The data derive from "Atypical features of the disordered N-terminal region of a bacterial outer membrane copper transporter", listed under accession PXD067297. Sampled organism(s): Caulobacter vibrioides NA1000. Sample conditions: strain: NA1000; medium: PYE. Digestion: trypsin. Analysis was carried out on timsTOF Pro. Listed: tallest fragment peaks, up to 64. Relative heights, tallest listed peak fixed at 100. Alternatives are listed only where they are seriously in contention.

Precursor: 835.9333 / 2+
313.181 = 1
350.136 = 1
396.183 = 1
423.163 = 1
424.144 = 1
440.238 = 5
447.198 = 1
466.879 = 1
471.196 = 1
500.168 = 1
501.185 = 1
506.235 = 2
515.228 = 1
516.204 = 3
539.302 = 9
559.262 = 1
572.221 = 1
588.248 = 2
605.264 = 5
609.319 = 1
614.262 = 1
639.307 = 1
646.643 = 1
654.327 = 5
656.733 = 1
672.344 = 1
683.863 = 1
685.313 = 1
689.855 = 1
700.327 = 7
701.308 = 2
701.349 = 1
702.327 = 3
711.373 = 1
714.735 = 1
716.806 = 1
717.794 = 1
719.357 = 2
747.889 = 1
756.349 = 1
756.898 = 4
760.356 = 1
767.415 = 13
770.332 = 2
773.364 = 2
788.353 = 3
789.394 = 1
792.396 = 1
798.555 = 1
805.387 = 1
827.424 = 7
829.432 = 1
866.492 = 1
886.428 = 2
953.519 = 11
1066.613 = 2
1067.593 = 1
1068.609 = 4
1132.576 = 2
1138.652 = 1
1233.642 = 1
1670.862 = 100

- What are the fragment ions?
  y3+ +QHR 440.238
y4+ +V 539.302
y5+ +D 654.327
y6+ +L 767.415
y7+ +V 866.492
y8+ +S 953.519
y9+ +L 1066.613
y13++ 756.898
b6+ 605.264
b8+ +LS 805.387
b11+ +VLD 1132.576
y13-H2O++ 747.889
b6-NH3+ 588.248
b8-NH3+ 788.353
b9-H2O+ 886.428
parent-NH3++ 827.424
parent+ 1670.862
FNNA internal 447.198

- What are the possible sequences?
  {"ASFNNALSVLDVQHR": "99%"}

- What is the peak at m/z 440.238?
  The ion at m/z 440.238 is y3+, corresponding to the last 3 residues (QHR), charge 1+.

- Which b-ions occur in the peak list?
  b6, b8 and b11.

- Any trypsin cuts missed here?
  No site was missed.